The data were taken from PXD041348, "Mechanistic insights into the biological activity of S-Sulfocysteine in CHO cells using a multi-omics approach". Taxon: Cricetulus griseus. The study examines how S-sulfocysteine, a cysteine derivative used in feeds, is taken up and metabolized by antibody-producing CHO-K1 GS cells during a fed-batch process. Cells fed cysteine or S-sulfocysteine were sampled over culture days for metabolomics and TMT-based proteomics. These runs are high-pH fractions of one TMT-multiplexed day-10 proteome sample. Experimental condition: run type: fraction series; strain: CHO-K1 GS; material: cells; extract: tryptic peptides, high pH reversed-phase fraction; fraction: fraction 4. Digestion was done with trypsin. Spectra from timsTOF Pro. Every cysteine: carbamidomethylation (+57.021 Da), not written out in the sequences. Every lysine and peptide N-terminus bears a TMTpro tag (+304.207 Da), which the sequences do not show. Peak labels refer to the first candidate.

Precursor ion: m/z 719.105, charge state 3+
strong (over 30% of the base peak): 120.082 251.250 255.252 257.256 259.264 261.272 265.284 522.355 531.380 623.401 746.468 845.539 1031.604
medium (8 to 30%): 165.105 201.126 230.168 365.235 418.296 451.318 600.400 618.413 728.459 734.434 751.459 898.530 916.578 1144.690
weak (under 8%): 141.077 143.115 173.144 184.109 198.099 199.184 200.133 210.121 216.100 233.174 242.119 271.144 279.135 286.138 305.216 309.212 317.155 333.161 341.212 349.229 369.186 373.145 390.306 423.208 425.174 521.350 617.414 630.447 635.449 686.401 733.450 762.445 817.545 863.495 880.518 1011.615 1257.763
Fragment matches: 451.318 y(1); 522.355 y(2); 623.401 y(3); 751.459 y(4); 898.530 y(5); 1011.615 y(6); 418.296 b(1); 531.380 b(2); 618.413 b(3); 746.468 b(4); 845.539 b(5); 916.578 b(6); 1031.604 b(7); 1144.690 b(8); 1257.763 b(9); 733.450 y(4)-H2O; 734.434 y(4)-NH3; 880.518 y(5)-H2O; 600.400 b(3)-H2O; 728.459 b(4)-H2O; 390.306 a(1); 817.545 a(5); 286.138 internal-VAD; 120.082 imm. F; 305.216 whole tag
Likeliest peptide: LLSQVADILFQTAK (confident, 99%)
Molecular formula: C87[13C]14H169N19[15N]4O27 | Share of listed intensity explained: 49% | Bond coverage: 13 of 13 | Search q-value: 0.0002 | Protein: Uridine 5'-monophosphate synthase (Umps, G3GSP0) | Protein positions: 49-62 | Protein's organism: Cricetulus griseus | Neutral mass: 2154.293 Da | Order not shown by the fragments: none